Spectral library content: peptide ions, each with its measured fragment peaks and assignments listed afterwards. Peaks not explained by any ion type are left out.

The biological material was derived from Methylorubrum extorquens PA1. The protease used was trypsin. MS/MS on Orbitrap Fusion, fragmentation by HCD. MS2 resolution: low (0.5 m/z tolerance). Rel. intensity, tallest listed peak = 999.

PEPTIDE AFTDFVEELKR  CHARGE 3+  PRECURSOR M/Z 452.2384
120.07 999 imm F
175.11 81 y1
191.14 488 a2
219.19 190 b2
320.23 28 b3
387.37 57 y6++
416.39 151 y3
460.96 144 y7++
518.75 129 y8++
545.47 119 y4
546.40 57 y4 isotope
568.90 126 y9++
674.51 473 y5
675.52 204 y5 isotope
773.63 144 y6
774.57 83 y6 isotope
920.73 69 y7
Posterior probability: 0.99